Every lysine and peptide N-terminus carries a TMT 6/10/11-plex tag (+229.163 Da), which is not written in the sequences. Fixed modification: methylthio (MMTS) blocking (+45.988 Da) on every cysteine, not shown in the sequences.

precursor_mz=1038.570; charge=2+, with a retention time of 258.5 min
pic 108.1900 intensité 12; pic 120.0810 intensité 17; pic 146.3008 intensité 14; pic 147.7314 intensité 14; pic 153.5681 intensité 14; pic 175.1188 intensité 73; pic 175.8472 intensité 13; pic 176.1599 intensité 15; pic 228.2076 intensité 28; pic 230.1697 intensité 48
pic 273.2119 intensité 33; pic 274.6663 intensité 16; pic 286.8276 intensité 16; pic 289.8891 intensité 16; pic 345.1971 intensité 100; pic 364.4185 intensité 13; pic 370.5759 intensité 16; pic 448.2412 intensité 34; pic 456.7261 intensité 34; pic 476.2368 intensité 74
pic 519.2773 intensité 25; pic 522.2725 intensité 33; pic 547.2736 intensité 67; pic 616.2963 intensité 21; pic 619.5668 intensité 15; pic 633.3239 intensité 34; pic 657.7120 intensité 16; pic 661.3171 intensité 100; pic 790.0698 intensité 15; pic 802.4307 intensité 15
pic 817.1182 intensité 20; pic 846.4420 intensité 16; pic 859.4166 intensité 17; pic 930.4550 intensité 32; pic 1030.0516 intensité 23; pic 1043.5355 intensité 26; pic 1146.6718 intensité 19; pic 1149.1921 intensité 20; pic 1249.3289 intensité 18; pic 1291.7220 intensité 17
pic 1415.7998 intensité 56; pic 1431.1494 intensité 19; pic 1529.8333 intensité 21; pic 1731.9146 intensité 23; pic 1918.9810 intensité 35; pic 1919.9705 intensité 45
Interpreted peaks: 175.1188: y1 +R | 1146.6718: y10 | 1415.7998: y13 +PTA | 1731.9146: y16 +MAN | 345.1971: b1 +D | 476.2368: b2 +M | 547.2736: b3 +A | 661.3171: b4 +N | 859.4166: b6 +PT | 930.4550: b7 +A | 1043.5355: b8 +L | 448.2412: a2 | 519.2773: a3 | 633.3239: a4 | 1030.0516: precursor-17^2 | 230.1697: tag ion
Rank 1: DMANPTALLLSAVMMLR
Assignment confidence: secure
Modified residues: only the fixed ones
Theoretical neutral mass: 2075.1144 Da
Intensity explained: 56%
Cleavages seen: 8 of 16
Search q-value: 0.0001
Measured neutral mass: 2075.125 Da
Order not shown by the fragments: P5-T6, L9-L16

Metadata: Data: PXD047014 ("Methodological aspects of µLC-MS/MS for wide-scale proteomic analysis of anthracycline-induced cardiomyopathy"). Sample: Oryctolagus cuniculus. LV myocardium lysed in SDC/urea, TCEP/MMTS, acetone precipitation, Lys-C/trypsin digestion, TMT 10-plex labelling and pooling, high-pH reversed-phase fractionation, microflow (HALO C18, 1 mm) or nanoflow LC on Q Exactive Plus, positive mode MS2. Sample conditions: strain: New Zealand White; material: left ventricular myocardium; tmt channels: daunorubicin-treated and saline control, 3 animals each. The digestion used trypsin. Precursors were fragmented using HCD.